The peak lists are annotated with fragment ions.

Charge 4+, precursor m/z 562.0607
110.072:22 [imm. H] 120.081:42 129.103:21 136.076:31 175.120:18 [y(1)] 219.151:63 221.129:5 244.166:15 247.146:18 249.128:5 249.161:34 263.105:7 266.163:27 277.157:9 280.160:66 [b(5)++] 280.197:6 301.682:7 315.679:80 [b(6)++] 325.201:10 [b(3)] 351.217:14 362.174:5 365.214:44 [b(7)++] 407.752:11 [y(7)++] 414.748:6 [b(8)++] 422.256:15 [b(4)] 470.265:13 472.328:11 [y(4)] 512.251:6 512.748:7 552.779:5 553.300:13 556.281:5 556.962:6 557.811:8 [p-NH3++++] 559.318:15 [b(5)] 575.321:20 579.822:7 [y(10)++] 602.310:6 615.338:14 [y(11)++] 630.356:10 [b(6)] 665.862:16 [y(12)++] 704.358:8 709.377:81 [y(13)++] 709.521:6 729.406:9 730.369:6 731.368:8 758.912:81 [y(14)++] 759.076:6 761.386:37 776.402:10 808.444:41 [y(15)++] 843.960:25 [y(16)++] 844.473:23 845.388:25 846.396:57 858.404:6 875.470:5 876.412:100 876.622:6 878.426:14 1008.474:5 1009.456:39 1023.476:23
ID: RPAPHAVVSTAQTDRADILAR
Probability correct: 0.99
Modifications: none; Molecular formula: C95H161N33O30; Error: +2.2 ppm; Explained intensity: 42%; Bonds covered: 12 of 20; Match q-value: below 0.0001; Species: Acididesulfobacillus acetoxydans; Observed mass: 2244.214 Da
Likely interfering peptide: VFDGEAEVTR [z=2] - b(2) 247.146, b(3) 362.174, y(5) 575.321, y(6) 704.358, y(7) 761.386, y(8) 876.412, y(9) 1023.476

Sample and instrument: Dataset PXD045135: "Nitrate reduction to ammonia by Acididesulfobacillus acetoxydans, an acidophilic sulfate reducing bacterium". Sampled organism(s): Acididesulfobacillus acetoxydans. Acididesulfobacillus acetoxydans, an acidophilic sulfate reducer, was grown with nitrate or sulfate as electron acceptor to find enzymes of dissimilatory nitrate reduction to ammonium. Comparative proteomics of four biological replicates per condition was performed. Proteins were subjected to digestion with trypsin. The instrument was Orbitrap Exploris 480, and the fragmentation method was HCD.